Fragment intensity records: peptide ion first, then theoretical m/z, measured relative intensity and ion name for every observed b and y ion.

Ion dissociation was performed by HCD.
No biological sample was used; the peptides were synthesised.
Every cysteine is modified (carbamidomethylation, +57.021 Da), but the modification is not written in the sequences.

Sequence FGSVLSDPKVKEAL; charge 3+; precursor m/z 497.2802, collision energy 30
132.102, 7 = y1
203.139, 7 = y2
205.097, 36 = b2
292.129, 11 = b3
332.182, 1 = y3
344.224, 1 = y6^2
391.198, 4 = b4
392.750, 100 = y7^2
450.263, 3 = y8^2
460.277, 7 = y4
493.779, 14 = y9^2
504.282, 2 = b5
550.322, 36 = y10^2
559.345, 12 = y5
599.856, 13 = y11^2
643.372, 29 = y12^2
671.882, 59 = y13^2
687.440, 6 = y6
706.341, 2 = b7
784.493, 22 = y7
899.520, 4 = y8
986.552, 11 = y9
1099.636, 5 = y10

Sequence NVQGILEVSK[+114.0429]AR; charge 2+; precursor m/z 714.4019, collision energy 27
175.119, 12 = y1
214.119, 20 = b2
246.156, 10 = y2
342.177, 19 = b3
399.199, 42 = b4
488.294, 22 = y3
575.326, 31 = y4
607.846, 37 = y10^2
674.394, 31 = y5
803.437, 53 = y6
916.521, 100 = y7
1029.605, 23 = y8
1086.627, 84 = y9
1214.685, 46 = y10

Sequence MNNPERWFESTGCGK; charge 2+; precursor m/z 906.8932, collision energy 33
147.113, 35 = y1
204.134, 100 = y2
246.091, 39 = b2
364.165, 59 = y3
421.186, 69 = y4
522.234, 58 = y5
609.266, 61 = y6
727.330, 56 = y12^2
742.330, 22 = b6
784.352, 27 = y13^2
841.373, 40 = y14^2
885.377, 28 = y8
928.409, 27 = b7
1075.478, 27 = b8
1204.520, 52 = b9
1291.552, 24 = b10
1449.622, 34 = b12
1453.653, 38 = y12
1609.652, 26 = b13

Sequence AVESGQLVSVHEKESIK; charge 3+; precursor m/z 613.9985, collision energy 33
147.113, 21 = y1
171.113, 82 = b2
260.197, 5 = y2
300.155, 9 = b3
347.229, 15 = y3
435.738, 10 = y7^2
476.271, 9 = y4
485.272, 10 = y8^2
528.788, 31 = y9^2
554.293, 2 = b11^2
578.322, 31 = y10^2
604.366, 13 = y5
634.864, 35 = y11^2
685.352, 3 = b7
698.893, 6 = y12^2
727.404, 66 = y13^2
733.409, 15 = y6
770.920, 83 = y14^2
835.441, 100 = y15^2
870.468, 42 = y7
871.452, 14 = b9
969.536, 16 = y8
970.520, 5 = b10
1056.568, 75 = y9
1155.637, 38 = y10
1268.721, 16 = y11

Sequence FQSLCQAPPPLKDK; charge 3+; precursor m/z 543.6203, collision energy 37
147.113, 10 = y1
262.140, 11 = y2
276.134, 31 = b2
300.689, 3 = y5^2
349.216, 17 = y6^2
363.166, 16 = b3
390.235, 13 = y3
397.742, 19 = y7^2
476.250, 13 = b4
503.319, 5 = y4
577.305, 3 = y10^2
600.372, 46 = y5
636.281, 8 = b5
677.363, 1 = y12^2
697.424, 100 = y6
764.340, 5 = b6
794.477, 97 = y7
865.514, 14 = y8
993.573, 2 = y9
1153.603, 2 = y10

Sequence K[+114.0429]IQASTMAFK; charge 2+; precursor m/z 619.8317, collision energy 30
147.113, 15 = y1
294.181, 19 = y2
356.229, 23 = b2
365.218, 13 = y3
484.288, 14 = b3
496.259, 6 = y4
555.325, 5 = b4
597.307, 8 = y5
642.357, 2 = b5
684.339, 21 = y6
743.405, 3 = b6
755.376, 44 = y7
874.445, 4 = b7
883.434, 100 = y8
945.482, 8 = b8
996.518, 23 = y9
1092.551, 3 = b9